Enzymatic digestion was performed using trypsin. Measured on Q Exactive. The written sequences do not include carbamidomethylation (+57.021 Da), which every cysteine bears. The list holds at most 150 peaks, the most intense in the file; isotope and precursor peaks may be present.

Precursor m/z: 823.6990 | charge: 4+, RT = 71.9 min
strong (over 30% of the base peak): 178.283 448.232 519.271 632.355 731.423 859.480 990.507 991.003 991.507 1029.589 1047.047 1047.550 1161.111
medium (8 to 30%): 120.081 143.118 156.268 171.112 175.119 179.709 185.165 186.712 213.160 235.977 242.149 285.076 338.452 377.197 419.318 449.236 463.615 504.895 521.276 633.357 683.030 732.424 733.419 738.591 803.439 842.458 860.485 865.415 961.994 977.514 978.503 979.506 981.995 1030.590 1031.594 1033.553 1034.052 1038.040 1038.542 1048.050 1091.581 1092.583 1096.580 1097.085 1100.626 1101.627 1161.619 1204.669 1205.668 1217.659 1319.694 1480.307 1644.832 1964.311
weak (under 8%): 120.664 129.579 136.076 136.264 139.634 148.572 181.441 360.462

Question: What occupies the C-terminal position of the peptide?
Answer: Arginine [R].

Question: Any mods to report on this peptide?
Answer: No modification to report.

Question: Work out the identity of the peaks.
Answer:
| m/z | ion |
|---|---|
| 175.119 | y1 +R |
| 377.197 | y3 +MA |
| 448.232 | y4 +A |
| 519.271 | y5 +A |
| 632.355 | y6 +L |
| 731.423 | y7 +V |
| 859.480 | y8 +Q |
| 1029.589 | y10 +GL |
| 1100.626 | y11 +A |
| 171.112 | b2 +IG |
| 242.149 | b3 +A |
| 865.415 | b9 |
| 978.503 | b10 +I |
| 1091.581 | b11 +L |
| 1204.669 | b12 +L |
| 1319.694 | b13 +D |
| 961.994 | b19++ |
| 990.507 | b20++ +G |
| 1047.047 | b21++ +I |
| 1096.580 | b22++ +V |
| 842.458 | y8-NH3 |
| 1205.668 | y24-NH3++ |
| 981.995 | b20-NH3++ |
| 1038.040 | b21-H2O++ |
| 143.118 | a2 |
| 185.165 | internal-VI-CO |
| 213.160 | internal-VI |
| 449.236 | y4 isotope |
| 633.357 | y6 isotope |
| 732.424 | y7 isotope |
| 860.485 | y8 isotope |
| 979.506 | b10 isotope |
| 991.003 | b20++ isotope |
| 991.507 | b20++ 2nd isotope |
| 1030.590 | y10 isotope |
| 1031.594 | y10 2nd isotope |
| 1038.542 | b21-H2O++ isotope |
| 1047.550 | b21++ isotope |
| 1048.050 | b21++ 2nd isotope |
| 1092.583 | b11 isotope |
| 1097.085 | b22++ isotope |
| 1101.627 | y11 isotope |

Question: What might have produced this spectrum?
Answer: IGAENSGHVILLDKTTTGDGIVAGLQVLAAMAR (confidence 99%)